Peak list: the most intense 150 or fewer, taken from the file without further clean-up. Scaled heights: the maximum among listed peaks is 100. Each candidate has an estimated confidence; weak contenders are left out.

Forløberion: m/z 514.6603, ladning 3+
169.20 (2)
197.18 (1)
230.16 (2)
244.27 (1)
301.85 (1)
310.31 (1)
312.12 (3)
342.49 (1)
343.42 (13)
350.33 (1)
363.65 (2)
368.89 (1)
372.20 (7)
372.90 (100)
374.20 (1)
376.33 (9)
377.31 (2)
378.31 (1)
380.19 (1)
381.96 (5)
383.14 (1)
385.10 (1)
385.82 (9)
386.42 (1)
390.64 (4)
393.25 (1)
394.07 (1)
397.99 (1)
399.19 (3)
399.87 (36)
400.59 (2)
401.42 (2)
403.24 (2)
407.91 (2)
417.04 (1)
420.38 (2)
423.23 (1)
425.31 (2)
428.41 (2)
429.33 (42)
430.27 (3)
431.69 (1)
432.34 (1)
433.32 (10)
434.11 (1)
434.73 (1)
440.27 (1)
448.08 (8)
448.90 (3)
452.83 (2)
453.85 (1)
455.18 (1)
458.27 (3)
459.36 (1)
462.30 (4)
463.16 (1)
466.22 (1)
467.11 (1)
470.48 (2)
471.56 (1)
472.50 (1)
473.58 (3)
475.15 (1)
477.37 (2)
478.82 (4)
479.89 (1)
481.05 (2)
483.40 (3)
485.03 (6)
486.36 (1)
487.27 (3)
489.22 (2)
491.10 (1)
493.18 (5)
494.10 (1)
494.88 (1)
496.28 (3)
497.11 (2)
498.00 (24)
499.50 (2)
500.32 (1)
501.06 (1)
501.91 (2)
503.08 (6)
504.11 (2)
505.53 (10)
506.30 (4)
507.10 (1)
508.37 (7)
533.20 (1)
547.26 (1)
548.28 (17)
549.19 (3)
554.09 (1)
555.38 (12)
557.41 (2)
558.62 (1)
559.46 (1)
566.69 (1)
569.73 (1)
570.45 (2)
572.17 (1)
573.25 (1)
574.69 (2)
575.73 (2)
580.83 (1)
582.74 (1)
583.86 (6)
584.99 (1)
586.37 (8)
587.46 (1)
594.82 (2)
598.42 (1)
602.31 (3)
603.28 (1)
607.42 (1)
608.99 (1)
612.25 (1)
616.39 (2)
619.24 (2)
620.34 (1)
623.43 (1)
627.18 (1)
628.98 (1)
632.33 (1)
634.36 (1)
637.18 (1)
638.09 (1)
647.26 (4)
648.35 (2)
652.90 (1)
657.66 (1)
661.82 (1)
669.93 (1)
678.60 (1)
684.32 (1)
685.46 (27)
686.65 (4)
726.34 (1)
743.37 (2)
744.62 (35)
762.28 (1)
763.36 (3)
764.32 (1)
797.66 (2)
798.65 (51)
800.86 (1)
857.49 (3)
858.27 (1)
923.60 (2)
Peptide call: DK(tmt)IVLPVDGK(tmt)
Estimated confidence: 0.98
Molecular formula: C65[13C]8H126N14[15N]2O19
Bonds covered: 7 of 9
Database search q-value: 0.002
Source protein: Phosphoglycerate kinase (PGK, A0SNX2)
Taxon: Paratrimastix pyriformis
Residues whose order the peaks leave open: D1-I3
Peaks accounted for: 343.42 b4++, 372.90 y5++, 376.33 y1, 377.31 y1 M+1, 399.87 b5++, 429.33 y6++, 433.32 y2, 448.08 b6++, 478.82 y7++, 498.00 b7++, 548.28 y3, 549.19 y3 M+1, 555.38 b8++, 583.86 b9++, 586.37 b3, 587.46 b3 M+1, 685.46 b4, 686.65 b4 M+1, 744.62 y5, 798.65 b5, 857.49 y6

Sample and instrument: The origin of the sample is Paratrimastix pyriformis. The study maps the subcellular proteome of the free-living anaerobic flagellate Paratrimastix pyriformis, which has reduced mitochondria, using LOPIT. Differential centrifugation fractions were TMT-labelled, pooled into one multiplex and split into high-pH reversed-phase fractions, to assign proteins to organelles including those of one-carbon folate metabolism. The sample: material: cells; tmt channels: differential centrifugation subcellular fractions (LOPIT). Digestion enzyme: trypsin. Acquisition details: instrument Orbitrap Fusion, fragmentation CID. Low-resolution MS/MS; allow 0.5 m/z on fragment masses.